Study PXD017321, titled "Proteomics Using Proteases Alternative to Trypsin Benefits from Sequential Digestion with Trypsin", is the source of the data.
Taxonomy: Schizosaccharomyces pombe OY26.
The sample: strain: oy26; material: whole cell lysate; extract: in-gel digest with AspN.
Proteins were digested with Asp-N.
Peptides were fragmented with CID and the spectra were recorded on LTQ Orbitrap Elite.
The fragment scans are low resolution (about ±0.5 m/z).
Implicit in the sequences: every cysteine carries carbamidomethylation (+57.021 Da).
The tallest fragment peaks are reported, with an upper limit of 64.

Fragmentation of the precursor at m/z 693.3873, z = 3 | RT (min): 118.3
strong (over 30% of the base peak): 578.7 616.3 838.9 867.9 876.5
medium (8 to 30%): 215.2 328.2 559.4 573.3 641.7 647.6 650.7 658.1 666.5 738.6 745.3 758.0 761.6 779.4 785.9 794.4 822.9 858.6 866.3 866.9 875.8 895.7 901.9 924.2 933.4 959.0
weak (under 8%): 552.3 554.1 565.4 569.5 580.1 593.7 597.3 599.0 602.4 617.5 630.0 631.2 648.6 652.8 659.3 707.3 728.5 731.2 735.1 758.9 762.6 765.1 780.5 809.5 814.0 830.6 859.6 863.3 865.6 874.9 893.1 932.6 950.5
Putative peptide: DVLPQLLPVLKQGLESANSG
Reliability: high
Other candidates: none
Mods: none
Formula: C92H156N24O30
Monoisotopic mass: 2077.1419 Da
Mass error: -0.9 ppm
Bond coverage: 10 of 19
Protein match: eIF-2-alpha kinase activator gcn1 (gcn1, Q10105)
Position in protein: 1940-1959
Species: Schizosaccharomyces pombe
Explained peaks:
| m/z | ion |
|---|---|
| 215.2 | b2 |
| 328.2 | b3 |
| 552.3 | y11^2 |
| 650.7 | y13^2 |
| 758.0 | b14^2 |
| 779.4 | b7 |
| 780.5 | b7 isotope |
| 822.9 | b15^2 |
| 866.3 | b16^2 |
| 875.8 | y17^2 |
| 876.5 | b8 |
| 901.9 | b17^2 |
| 932.6 | y18^2 |
| 959.0 | b18^2 |